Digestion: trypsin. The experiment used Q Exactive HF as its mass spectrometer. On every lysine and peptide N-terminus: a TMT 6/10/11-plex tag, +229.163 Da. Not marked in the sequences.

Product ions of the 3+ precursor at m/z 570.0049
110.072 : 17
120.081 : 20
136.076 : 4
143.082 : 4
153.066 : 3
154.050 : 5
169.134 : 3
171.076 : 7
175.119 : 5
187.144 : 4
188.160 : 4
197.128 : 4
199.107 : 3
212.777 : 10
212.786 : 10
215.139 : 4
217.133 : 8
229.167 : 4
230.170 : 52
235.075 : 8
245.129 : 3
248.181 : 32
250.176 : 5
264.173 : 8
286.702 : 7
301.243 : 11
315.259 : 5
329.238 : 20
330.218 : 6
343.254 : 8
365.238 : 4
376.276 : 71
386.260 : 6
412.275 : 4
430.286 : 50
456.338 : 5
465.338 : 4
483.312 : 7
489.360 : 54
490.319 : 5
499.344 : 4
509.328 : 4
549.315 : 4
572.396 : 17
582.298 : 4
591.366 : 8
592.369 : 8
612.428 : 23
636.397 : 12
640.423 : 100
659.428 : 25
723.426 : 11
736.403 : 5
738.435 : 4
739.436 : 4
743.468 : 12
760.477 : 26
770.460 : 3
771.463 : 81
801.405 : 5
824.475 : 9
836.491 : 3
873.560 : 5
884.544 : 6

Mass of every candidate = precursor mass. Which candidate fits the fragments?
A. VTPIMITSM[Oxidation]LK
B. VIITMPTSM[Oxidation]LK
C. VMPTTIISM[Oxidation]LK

A: VTPIMITSM[Oxidation]LK. The b and y ions that match come to 10 for A, 7 for B and 6 for C.

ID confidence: secure, 99%
Fragment ions:
mz,ion
187.144,IT-CO internal
197.128,IT-H2O internal
199.107,TP internal
215.139,IT internal
217.133,IM-CO internal
230.170,cleaved tag
235.075,SM[Oxidation] internal
245.129,IM internal
301.243,a1
329.238,b1
376.276,y1
412.275,b2-H2O
430.286,b2
489.360,y2
499.344,a3
509.328,b3-H2O
572.396,y3-CH4SO
612.428,a4
636.397,y3
640.423,b4
659.428,y4-CH4SO
723.426,y4
743.468,a5
760.477,y5-CH4SO
771.463,b5
824.475,y5
873.560,y6-CH4SO
884.544,b6